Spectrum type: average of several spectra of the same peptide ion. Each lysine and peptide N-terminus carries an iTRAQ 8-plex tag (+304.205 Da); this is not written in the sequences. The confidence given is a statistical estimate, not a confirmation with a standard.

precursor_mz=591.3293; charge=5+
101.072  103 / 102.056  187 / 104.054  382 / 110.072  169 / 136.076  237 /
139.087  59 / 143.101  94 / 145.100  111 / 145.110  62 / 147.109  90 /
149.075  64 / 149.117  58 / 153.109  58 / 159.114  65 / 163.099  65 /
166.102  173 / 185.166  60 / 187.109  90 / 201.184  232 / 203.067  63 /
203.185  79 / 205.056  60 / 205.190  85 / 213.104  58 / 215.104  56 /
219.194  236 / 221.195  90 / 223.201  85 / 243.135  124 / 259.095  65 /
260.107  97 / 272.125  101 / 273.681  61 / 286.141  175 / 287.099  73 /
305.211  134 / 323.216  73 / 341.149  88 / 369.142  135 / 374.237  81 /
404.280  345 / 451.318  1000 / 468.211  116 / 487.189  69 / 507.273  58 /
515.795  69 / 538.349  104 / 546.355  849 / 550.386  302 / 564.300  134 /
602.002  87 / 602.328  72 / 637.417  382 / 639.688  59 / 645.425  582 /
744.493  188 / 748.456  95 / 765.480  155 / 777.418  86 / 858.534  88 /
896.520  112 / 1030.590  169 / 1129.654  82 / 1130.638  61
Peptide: VAAVVNN(deam)GVVLESDVDGLMQSVK 98%
Chemical formula: C114[13C]14H218N32[15N]2O42S
Calculated monoisotopic mass: 2951.6099 Da
Explained intensity: 63%
Protein: Chaperone SurA (surA, P0ABZ6)
Protein's organism: Escherichia coli
Residues whose order the peaks leave open: N7-G8, V10-L18
Peak annotations:
101.072  103 [Imm-Q] / 102.056  187 [Imm-E] / 104.054  382 [Imm-M] / 110.072  169 [?] / 136.076  237 [?] /
139.087  59 [?] / 143.101  94 [?] / 145.100  111 [?] / 145.110  62 [?] / 147.109  90 [?] /
149.075  64 [?] / 149.117  58 [?] / 153.109  58 [?] / 159.114  65 [int SV-CO] / 163.099  65 [?] /
166.102  173 [?] / 185.166  60 [?] / 187.109  90 [int SV] / 201.184  232 [?] / 203.067  63 [int SD] /
203.185  79 [?] / 205.056  60 [?] / 205.190  85 [?] / 213.104  58 [?] / 215.104  56 [int DV] /
219.194  236 [?] / 221.195  90 [?] / 223.201  85 [?] / 243.135  124 [int LE] / 259.095  65 [?] /
260.107  97 [int MQ] / 272.125  101 [int N(deam)GV] / 273.681  61 [?] / 286.141  175 [int DGL] / 287.099  73 [int NN(deam)G] /
305.211  134 [whole tag] / 323.216  73 [?] / 341.149  88 [?] / 369.142  135 [?] / 374.237  81 [y(4)-H2O²⁺] /
404.280  345 [b(1)] / 451.318  1000 [y(1)] / 468.211  116 [?] / 487.189  69 [?] / 507.273  58 [?] /
515.795  69 [?] / 538.349  104 [?] / 546.355  849 [b(3)] / 550.386  302 [y(2)] / 564.300  134 [?] /
602.002  87 [?] / 602.328  72 [?] / 637.417  382 [y(3)] / 639.688  59 [?] / 645.425  582 [b(4)] /
744.493  188 [b(5)] / 748.456  95 [y(4)-NH3] / 765.480  155 [y(4)] / 777.418  86 [?] / 858.534  88 [b(6)] /
896.520  112 [y(5)] / 1030.590  169 [b(8)] / 1129.654  82 [b(9)] / 1130.638  61 [?]

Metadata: Species sampled: Escherichia coli. Spectra were acquired by HCD fragmentation.